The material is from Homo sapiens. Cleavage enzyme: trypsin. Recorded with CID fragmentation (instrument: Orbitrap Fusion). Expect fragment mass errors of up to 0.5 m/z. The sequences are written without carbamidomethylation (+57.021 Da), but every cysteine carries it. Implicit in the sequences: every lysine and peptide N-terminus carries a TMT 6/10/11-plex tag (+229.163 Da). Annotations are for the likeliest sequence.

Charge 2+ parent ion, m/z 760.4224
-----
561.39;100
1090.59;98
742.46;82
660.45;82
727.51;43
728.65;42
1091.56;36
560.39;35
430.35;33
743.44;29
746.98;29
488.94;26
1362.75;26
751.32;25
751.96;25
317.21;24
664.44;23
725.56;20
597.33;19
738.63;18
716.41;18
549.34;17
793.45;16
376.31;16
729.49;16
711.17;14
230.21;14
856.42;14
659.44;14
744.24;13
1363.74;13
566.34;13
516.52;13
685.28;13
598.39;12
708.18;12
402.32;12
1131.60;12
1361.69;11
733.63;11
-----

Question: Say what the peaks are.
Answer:
376.31 → y1 +K
664.44 → y5
793.45 → y6 +E
1090.59 → y9 +PAE
317.21 → b1 +S
430.35 → b2 +L
598.39 → b4 +PA
727.51 → b5 +E
856.42 → b6 +E
402.32 → a2
751.32 → prec-H2O++
1091.56 → y9 isotope

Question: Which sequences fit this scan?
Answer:
1. SLPAEEGSSGK (prob. 99%)

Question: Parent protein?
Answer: G patch domain-containing protein 8 (GPATCH8, Q9UKJ3), residues 758 to 768.

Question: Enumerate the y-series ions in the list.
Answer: y1, y5, y6 and y9.